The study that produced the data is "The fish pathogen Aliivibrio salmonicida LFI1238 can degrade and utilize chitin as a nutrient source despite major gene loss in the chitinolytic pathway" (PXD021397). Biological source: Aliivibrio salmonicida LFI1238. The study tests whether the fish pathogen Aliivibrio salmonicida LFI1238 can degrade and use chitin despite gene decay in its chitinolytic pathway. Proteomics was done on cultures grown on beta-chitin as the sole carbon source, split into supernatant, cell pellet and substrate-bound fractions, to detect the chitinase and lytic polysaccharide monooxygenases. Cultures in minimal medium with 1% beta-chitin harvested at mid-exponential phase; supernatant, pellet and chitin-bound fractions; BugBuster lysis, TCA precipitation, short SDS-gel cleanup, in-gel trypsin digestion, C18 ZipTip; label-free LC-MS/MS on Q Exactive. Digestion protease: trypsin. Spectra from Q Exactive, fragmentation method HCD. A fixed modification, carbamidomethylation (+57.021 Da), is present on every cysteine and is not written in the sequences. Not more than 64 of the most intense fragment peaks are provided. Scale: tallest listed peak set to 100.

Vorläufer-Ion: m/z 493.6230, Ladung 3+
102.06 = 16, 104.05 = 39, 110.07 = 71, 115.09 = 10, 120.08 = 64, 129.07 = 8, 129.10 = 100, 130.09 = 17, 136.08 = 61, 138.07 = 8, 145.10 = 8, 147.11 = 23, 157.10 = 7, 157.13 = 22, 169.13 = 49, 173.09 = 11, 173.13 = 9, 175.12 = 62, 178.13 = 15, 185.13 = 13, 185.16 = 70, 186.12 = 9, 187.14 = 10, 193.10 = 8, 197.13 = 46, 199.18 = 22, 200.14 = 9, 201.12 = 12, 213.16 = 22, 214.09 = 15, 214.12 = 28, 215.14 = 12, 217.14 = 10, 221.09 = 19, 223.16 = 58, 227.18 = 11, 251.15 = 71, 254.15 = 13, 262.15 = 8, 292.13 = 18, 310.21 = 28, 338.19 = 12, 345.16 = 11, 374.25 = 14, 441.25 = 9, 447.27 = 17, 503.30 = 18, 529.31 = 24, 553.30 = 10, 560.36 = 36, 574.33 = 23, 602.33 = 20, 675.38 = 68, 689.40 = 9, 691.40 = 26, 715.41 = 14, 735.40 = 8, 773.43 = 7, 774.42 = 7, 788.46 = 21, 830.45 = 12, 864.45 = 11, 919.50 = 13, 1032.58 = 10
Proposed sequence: HLPVLMITAEAKR
Confidence: confident, 99%
Not ruled out: nothing close
PTMs: none
Error: +2.2 ppm
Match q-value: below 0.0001
From protein: Chemotaxis protein CheY-3 (cheY, B6EJB9)
Peak labels: 102.06: imm E; 104.05: imm M; 110.07: imm H; 175.12: y1; 223.16: a2; 251.15: b2; 310.21: int(LPV); 338.19: y6++; 374.25: y3; 441.25: int(PVLM); 447.27: b4; 503.30: y4; 560.36: b5; 574.33: y5; 675.38: y6; 691.40: b6; 788.46: y7; 919.50: y8; 1032.58: y9